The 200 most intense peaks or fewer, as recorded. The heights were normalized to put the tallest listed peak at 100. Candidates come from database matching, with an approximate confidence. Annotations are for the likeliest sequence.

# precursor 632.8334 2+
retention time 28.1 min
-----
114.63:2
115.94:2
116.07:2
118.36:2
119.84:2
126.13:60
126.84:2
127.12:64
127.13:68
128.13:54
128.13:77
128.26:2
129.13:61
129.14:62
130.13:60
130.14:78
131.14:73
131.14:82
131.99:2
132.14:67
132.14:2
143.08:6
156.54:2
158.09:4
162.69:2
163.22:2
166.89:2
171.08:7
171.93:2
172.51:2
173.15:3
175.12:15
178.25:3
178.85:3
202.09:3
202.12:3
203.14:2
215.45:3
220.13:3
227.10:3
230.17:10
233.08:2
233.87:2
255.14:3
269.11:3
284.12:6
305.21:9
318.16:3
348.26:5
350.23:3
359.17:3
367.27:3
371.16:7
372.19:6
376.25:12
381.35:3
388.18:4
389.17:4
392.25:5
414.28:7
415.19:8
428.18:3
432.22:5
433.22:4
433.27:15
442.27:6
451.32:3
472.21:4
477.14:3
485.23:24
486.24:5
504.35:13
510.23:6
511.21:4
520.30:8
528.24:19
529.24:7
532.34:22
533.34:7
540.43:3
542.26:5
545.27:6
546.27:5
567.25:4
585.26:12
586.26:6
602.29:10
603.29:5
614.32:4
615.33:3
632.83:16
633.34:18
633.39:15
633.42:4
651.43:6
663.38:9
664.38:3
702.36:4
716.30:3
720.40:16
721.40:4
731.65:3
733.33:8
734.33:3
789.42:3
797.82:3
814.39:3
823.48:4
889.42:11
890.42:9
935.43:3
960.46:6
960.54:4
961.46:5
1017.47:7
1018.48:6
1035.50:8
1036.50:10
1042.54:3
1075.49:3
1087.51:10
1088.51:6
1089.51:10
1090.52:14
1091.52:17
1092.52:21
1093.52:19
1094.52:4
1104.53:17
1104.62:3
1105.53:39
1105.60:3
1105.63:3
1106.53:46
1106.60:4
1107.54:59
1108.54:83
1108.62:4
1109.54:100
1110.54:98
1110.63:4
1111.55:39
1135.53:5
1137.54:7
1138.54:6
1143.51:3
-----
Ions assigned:
* 131.14 = reporter ion
* 130.14 = reporter ion
* 128.13 = reporter ion
* 131.14 = reporter ion
* 127.13 = reporter ion
* 132.14 = reporter ion
* 127.12 = reporter ion
* 129.14 = reporter ion
* 129.13 = reporter ion
* 130.13 = reporter ion
* 126.13 = reporter ion
* 128.13 = reporter ion
* 532.34 = b3
* 528.24 = y5-NH3
* 633.34 = precursor^2+ isotope
* 632.83 = precursor^2+
* 720.40 = b5
* 175.12 = y1
* 433.27 = b2
* 504.35 = a3
* 585.26 = y6-NH3
* 376.25 = b1
* 889.42 = y9
* 602.29 = y6
* 663.38 = b4
* 890.42 = y9 isotope
* 305.21 = intact tag
* 733.33 = y7
* 415.19 = y4-NH3
* 529.24 = y5-NH3 isotope
* 533.34 = b3 isotope
* 371.16 = int P(+15.99)P(+15.99)GS
* 284.12 = int GP(+15.99)P(+15.99)
* 545.27 = y5
* 586.26 = y6-NH3 isotope
* 603.29 = y6 isotope
* 348.26 = a1
* 432.22 = y4
* 721.40 = b5 isotope
* 158.09 = y1-NH3
* 716.30 = y7-NH3
* 664.38 = b4 isotope
* 814.39 = y8-H2O
* 734.33 = y7 isotope
* 132.14 = reporter ion
Rank 1: (+304.21)-AGVMGP(+15.99)P(+15.99)GSR
Match confidence: 75%
Alternative assignments: another sequence or form (prob. 25%)
Observed mass: 1263.652 Da

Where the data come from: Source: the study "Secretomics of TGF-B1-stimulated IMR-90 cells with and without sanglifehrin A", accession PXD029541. The sample is from Homo sapiens. Recorded for this sample: strain: IMR-90; material: lung fibroblast culture supernatant (secretome); method: TMT multiplexed, Orbitrap Fusion Lumos; extract: tryptic peptides. Digestion was done with trypsin.